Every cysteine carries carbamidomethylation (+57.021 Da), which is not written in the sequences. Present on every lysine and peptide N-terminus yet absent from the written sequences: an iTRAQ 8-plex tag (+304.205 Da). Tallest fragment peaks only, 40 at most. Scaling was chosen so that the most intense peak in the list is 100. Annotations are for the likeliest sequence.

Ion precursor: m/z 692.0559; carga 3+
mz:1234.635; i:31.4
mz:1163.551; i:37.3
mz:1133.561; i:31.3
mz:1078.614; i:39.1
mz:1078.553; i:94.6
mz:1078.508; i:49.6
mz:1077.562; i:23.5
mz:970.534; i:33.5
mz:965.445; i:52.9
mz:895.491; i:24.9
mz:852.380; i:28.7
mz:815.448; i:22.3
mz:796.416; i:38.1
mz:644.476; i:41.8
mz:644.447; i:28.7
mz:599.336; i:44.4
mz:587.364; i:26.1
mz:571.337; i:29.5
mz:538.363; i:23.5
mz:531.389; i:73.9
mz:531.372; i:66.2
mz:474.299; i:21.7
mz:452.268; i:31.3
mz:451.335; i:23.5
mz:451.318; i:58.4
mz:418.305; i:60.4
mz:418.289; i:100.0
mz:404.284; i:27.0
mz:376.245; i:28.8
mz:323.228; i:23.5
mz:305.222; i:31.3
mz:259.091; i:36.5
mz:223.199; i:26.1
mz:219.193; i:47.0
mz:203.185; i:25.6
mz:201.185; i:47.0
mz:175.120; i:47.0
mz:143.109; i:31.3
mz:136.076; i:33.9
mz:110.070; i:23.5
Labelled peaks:
  175.12 y1
  418.29 b1
  531.39 b2
  587.36 y4
  644.48 b3
  1163.55 y9
Assignment: LLIPVAEGM[Oxidation]NEIWLR
Match confidence: probable
Lower-ranked matches: none close
Elemental formula: C88[13C]7H156N23[15N]O25S; Calculated monoisotopic mass: 2073.1599 Da; Precursor error: -6.8 ppm; Explained intensity: 21%; Bonds covered: 6 of 14; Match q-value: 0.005; Species: Felis catus; Precursor neutral mass: 2073.146 Da

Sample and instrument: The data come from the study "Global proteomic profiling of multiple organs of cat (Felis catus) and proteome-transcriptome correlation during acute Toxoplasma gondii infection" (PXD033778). The sample was taken from Felis catus. Sample details: time: 7 days post-infection. Enzyme used for proteolysis: trypsin. Acquisition instrument: TripleTOF 5600.